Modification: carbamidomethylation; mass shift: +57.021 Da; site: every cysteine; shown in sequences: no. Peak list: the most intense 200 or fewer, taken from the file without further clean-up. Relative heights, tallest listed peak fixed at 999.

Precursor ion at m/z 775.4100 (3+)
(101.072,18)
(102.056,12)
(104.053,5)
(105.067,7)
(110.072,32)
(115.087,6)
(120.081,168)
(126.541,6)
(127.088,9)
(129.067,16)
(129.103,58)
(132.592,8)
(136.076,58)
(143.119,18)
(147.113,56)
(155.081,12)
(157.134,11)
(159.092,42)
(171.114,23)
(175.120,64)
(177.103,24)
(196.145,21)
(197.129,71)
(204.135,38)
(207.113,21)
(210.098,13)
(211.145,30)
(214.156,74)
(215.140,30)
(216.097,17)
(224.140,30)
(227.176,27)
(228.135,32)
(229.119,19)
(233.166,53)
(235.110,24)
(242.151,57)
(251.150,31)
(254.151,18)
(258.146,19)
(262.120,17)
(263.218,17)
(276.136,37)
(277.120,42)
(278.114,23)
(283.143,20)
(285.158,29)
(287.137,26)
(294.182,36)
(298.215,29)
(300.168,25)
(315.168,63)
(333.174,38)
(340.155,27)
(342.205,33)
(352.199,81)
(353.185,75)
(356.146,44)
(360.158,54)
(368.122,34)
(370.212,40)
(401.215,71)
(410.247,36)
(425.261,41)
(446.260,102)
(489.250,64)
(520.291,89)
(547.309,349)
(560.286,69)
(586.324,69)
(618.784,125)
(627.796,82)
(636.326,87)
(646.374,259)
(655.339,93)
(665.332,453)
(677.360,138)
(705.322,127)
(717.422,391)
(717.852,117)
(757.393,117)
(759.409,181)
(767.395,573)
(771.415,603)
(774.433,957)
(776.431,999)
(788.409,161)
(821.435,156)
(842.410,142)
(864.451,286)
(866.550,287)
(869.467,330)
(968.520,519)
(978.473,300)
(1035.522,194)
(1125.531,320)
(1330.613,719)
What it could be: {"QLQPLTHIDADDFIAVTLEGK": "90%"}
Stretches of unproven order: Q1-L2, P4-I14
Ions assigned: b12-17 at 1330.613, b12-18^2 at 665.332, y7 at 717.422, y5 at 547.309, y6 at 646.374, Imm-F at 120.081, internal PLTHID at 677.360, y4 at 446.260, b3-18 at 352.199, b3-17 at 353.185, a2 at 214.156, b7-17^2 at 401.215, y3-18 at 315.168, y1-18 at 129.103, b2 at 242.151, y1 at 147.113, b3 at 370.212, y3 at 333.174, y2 at 204.135, Imm-H at 110.072, b2-18 at 224.140, a1 at 101.072, Imm-E at 102.056

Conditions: Species in the dataset: Homo sapiens and Toxoplasma gondii RH. The sample: strain: RH AP2XII-1 mAID / AP2XI-2 mAID; material: infected human foreskin fibroblast cells; genotype: AP2XII-1 and AP2XI-2 conditional double knockdown (auxin-inducible degron); treatment: indole-3-acetic acid (AP2 depletion); time: 48 h; medium: DMEM with 10% fetal bovine serum. Enzyme used for proteolysis: trypsin. MS/MS acquired on Q Exactive HF.